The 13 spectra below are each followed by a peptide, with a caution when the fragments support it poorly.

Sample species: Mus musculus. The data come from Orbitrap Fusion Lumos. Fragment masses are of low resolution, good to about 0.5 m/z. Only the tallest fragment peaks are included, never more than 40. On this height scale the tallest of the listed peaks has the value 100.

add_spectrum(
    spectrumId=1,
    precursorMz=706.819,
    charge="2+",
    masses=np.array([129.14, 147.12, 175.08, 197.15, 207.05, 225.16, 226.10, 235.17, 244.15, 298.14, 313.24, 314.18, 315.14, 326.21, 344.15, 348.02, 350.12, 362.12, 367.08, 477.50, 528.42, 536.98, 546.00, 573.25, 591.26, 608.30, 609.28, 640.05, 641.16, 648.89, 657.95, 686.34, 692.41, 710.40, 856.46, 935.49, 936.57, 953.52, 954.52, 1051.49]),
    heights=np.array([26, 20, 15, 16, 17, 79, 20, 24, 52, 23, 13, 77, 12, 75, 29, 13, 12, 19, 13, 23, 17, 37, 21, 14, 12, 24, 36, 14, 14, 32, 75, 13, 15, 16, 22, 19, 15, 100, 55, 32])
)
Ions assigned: {"y(1)": 147.12, "y(2)": 244.15, "y(10)": 1051.49, "b(2)": 225.16, "b(3)": 362.12, "y(1)-H2O": 129.14, "y(3)-H3PO4": 313.24, "y(5)-H3PO4": 528.42, "y(5)-H2O": 608.30, "y(5)-NH3": 609.28, "y(10)-H3PO4": 953.52, "y(11)-H3PO4²⁺": 546.00, "b(2)-H2O": 207.05, "b(3)-H2O": 344.15, "a(2)": 197.15, "y(10)-H3PO4²⁺ or y(9)²⁺": 477.50, "b(7) or y(7)-H3PO4": 686.34, "y(9)-H3PO4 or b(9)-H2O": 856.46, "parent-H3PO4²⁺": 657.95}
Peptide: HSHPGLGTSQS[Phospho]PK, probability 50%; or HSHPGLGT[Phospho]SQSPK, probability 40%; or HSHPGLGTS[Phospho]QSPK, probability 10%

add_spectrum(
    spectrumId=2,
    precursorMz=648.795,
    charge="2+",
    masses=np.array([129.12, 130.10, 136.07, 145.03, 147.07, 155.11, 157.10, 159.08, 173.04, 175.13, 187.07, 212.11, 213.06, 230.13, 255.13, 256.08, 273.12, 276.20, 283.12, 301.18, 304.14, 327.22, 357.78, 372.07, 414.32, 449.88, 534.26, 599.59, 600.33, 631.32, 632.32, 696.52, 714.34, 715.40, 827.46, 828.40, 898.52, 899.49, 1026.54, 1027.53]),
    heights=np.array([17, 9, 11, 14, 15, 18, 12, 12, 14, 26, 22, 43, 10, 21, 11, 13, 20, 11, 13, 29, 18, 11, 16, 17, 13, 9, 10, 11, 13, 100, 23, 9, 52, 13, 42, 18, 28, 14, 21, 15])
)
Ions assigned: {"y(1)": 175.13, "y(2)": 304.14, "y(4)": 534.26, "y(5)": 631.32, "b(2)": 173.04, "b(3)": 230.13, "b(4)": 301.18, "b(5)": 372.07, "y(1)-H2O": 157.10, "y(6)-H3PO4": 714.34, "y(6)-H3PO4²⁺": 357.78, "y(7)-H3PO4": 827.46, "y(7)-H3PO4²⁺": 414.32, "y(8)-H3PO4": 898.52, "y(8)-H3PO4²⁺": 449.88, "y(10)-H3PO4": 1026.54, "b(2)-H2O": 155.11, "b(3)-H2O": 212.11, "b(4)-H2O": 283.12, "a(2)": 145.03, "a(4)": 273.12, "y(5) 13C": 632.32, "y(6)-H3PO4 13C": 715.40, "y(7)-H3PO4 13C": 828.40, "y(8)-H3PO4 13C": 899.49, "y(10)-H3PO4 13C": 1027.53}
Peptide: ATGAALT[Phospho]PTEER, probability 99%

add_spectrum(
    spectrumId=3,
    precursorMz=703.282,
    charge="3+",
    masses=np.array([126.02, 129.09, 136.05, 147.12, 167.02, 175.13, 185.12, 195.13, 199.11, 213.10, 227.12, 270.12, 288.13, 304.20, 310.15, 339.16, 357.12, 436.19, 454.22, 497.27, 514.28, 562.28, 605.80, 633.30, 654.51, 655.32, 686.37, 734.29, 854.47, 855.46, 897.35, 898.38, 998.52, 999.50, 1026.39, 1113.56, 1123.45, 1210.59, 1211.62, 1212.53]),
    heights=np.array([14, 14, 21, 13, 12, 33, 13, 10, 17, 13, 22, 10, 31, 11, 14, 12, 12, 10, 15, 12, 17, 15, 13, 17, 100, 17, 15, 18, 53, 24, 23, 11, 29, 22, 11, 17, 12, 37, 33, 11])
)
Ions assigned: no assignments
Peptide: no peptide assigned

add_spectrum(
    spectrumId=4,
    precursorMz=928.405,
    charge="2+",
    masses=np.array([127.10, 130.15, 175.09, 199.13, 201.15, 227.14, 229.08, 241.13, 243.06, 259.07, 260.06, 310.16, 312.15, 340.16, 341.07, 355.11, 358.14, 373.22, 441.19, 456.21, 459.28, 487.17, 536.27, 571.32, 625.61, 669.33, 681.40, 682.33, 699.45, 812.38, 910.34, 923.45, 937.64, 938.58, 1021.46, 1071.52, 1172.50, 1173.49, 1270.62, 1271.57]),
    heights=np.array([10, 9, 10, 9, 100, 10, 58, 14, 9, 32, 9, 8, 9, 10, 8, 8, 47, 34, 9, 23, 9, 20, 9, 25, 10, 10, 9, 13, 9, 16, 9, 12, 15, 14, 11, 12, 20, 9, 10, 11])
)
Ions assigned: {"y(3)": 373.22, "y(7)": 910.34, "y(10)": 1270.62, "b(2)": 229.08, "b(3)": 358.14, "b(4)": 487.17, "y(1)-NH3": 130.15, "y(2)-NH3": 259.07, "y(3)-H2O": 355.11, "y(4)-H3PO4": 456.21, "y(5)-H3PO4": 571.32, "y(6)-H3PO4": 699.45, "y(7)-H3PO4": 812.38, "y(8)-NH3": 1021.46, "y(9)-H3PO4": 1071.52, "y(10)-H3PO4": 1172.50, "y(11)-H3PO4": 1271.57, "b(3)-H2O": 340.16, "a(2)": 201.15, "a(4)": 459.28, "y(9)-H3PO4²⁺ or y(4)-H2O": 536.27, "b(6)-H2O or y(5)": 669.33, "y(10)-H3PO4 13C": 1173.49}
Peptide: DLEEVTMQLQDT[Phospho]PEK, probability 99%

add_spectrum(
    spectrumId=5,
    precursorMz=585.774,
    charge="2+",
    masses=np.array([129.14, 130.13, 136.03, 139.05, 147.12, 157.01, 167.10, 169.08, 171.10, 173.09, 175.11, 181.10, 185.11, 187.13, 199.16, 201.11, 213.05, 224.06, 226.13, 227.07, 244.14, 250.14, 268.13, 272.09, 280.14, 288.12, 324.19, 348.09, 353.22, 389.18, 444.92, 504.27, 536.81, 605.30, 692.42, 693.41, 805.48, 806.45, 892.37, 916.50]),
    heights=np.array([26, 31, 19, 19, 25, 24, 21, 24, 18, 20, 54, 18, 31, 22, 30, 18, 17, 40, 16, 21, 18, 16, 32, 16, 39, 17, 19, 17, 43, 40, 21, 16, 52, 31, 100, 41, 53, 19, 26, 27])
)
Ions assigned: {"y(1)": 175.11, "y(2)": 288.12, "y(3)": 389.18, "y(4)": 504.27, "y(5)": 605.30, "y(6)": 692.42, "y(7)": 805.48, "y(1)-H2O": 157.01, "y(8)-H2O²⁺": 444.92, "b(2)-H3PO4": 167.10, "b(3)-H3PO4": 268.13, "b(3)-H2O": 348.09, "parent-H3PO4²⁺": 536.81, "y(6) 13C": 693.41, "y(7) 13C": 806.45}
Peptide: S[Phospho]PTLSTDTLR, probability 70%; or SPT[Phospho]LSTDTLR, probability 30%

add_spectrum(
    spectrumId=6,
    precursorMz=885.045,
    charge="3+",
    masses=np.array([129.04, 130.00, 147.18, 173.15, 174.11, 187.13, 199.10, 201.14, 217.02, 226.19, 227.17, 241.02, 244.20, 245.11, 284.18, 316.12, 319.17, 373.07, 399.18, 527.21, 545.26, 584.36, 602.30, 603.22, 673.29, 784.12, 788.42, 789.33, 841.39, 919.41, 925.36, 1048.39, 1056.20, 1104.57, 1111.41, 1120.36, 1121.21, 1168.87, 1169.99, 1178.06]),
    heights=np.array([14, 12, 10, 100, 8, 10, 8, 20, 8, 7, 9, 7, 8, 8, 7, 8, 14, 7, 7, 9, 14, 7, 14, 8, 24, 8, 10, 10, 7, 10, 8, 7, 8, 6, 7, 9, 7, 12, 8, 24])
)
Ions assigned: no assignments
Peptide: unassigned

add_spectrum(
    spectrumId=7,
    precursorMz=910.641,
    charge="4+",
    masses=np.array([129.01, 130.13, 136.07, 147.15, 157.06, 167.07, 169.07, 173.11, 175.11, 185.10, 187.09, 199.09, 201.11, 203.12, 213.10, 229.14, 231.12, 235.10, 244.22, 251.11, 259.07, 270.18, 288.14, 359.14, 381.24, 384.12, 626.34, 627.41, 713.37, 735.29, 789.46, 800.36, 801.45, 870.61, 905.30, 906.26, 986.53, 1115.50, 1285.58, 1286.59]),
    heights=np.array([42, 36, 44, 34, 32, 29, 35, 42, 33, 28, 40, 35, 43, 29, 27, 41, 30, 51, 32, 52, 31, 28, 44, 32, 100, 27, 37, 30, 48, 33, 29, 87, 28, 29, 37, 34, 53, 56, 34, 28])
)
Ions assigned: no assignments
Peptide: unknown

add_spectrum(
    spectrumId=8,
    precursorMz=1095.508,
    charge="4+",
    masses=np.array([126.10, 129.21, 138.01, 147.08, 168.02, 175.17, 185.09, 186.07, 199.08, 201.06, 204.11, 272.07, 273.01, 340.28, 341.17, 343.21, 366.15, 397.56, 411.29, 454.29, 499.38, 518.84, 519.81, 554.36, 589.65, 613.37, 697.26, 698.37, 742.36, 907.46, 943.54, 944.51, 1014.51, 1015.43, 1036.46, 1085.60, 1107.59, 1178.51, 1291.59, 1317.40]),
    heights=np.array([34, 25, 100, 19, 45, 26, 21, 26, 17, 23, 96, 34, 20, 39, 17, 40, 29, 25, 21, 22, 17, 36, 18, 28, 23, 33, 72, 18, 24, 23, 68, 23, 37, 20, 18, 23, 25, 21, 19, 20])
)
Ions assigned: no assignments
Peptide: no reliable match

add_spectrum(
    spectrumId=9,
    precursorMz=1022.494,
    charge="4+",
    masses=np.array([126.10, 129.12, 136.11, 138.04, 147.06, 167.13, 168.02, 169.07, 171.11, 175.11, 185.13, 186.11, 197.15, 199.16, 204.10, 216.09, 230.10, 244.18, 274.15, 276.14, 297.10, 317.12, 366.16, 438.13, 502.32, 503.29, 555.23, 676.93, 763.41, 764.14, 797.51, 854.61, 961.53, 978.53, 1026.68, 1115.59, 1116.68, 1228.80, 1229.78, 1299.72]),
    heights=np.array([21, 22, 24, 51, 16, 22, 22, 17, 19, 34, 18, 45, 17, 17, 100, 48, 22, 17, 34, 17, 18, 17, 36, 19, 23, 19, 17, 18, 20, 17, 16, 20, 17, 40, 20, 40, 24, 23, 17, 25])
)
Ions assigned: no assignments
Peptide: no reliable match

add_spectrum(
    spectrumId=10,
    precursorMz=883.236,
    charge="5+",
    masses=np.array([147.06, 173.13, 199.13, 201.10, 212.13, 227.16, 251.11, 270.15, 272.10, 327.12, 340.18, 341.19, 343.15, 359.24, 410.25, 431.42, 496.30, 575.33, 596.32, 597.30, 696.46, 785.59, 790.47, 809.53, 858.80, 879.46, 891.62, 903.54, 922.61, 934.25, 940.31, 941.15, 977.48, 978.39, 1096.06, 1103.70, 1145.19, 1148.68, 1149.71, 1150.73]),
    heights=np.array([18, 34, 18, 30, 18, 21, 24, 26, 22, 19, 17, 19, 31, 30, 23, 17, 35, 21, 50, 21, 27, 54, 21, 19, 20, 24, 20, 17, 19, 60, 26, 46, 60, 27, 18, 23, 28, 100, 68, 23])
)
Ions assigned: no assignments
Peptide: no confident match

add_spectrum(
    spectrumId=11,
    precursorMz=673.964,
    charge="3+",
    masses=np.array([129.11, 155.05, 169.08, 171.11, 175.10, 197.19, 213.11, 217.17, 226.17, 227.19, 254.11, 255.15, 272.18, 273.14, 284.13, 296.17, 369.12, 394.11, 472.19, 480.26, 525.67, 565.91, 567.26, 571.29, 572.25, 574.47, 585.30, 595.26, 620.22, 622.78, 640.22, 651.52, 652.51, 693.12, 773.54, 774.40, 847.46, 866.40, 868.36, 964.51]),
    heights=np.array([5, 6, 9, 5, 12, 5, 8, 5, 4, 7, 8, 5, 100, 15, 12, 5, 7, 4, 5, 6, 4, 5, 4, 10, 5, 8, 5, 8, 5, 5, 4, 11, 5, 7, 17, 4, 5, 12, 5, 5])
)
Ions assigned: no assignments
Peptide: unknown

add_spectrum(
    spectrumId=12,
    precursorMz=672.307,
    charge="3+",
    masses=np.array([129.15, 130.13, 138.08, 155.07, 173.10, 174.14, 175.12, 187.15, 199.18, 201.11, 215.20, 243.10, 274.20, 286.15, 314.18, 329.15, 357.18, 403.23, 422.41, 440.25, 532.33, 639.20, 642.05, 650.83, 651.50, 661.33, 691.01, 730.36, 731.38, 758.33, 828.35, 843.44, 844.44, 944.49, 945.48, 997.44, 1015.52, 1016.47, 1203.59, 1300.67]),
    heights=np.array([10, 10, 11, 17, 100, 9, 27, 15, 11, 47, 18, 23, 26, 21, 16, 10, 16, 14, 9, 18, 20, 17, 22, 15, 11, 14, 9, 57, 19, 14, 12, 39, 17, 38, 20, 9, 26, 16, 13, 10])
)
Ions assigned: {"y(1)": 175.12, "y(2)": 274.20, "y(2)²⁺": 138.08, "y(3)": 403.23, "y(4)": 532.33, "y(5)": 661.33, "y(6)": 828.35, "y(11)²⁺": 651.50, "b(2)": 201.11, "b(3)": 314.18, "y(6)-H3PO4": 730.36, "y(7)-H3PO4": 843.44, "y(7)-H3PO4²⁺": 422.41, "y(8)-H3PO4": 944.49, "y(9)-H3PO4": 1015.52, "y(11)-H3PO4": 1203.59, "y(12)-H3PO4": 1300.67, "y(12)-H3PO4²⁺": 650.83, "y(12)-H2O²⁺": 691.01, "b(15)-H3PO4²⁺": 758.33, "a(2)": 173.10, "a(3)": 286.15, "y(6)-H3PO4 13C": 731.38, "y(7)-H3PO4 13C": 844.44, "y(8)-H3PO4 13C": 945.48, "y(9)-H3PO4 13C": 1016.47}
Peptide: SILESSPGMATLS[Phospho]EEEVR, probability 99%

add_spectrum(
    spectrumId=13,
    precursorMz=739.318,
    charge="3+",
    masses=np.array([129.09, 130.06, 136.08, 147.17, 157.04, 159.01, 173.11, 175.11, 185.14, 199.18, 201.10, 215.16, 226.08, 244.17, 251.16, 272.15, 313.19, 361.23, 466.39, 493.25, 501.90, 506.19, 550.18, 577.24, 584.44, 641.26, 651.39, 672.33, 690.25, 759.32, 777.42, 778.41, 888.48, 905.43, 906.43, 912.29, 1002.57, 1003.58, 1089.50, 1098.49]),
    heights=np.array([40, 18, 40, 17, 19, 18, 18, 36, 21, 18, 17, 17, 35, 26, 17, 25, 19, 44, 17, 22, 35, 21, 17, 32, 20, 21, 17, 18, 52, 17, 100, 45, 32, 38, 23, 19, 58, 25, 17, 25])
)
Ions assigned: {"y(1)": 175.11, "y(2)": 361.23, "y(4)": 577.24, "y(5)": 690.25, "y(6)": 777.42, "y(7)": 905.43, "y(8)": 1002.57, "y(8)²⁺": 501.90, "y(9)": 1089.50, "y(5)-H2O": 672.33, "b(2)-H3PO4": 157.04, "b(7)-H3PO4": 759.32, "imm(Y)": 136.08, "imm(W)": 159.01, "y(6) 13C": 778.41, "y(7) 13C": 906.43, "y(8) 13C": 1003.58}
Peptide: SS[Phospho]YSSQHGGGVSPQSLSEWR, probability 45%; or S[Phospho]SYSSQHGGGVSPQSLSEWR, probability 30%; or SSYS[Phospho]SQHGGGVSPQSLSEWR, probability 10%; or SSYSS[Phospho]QHGGGVSPQSLSEWR, probability 5%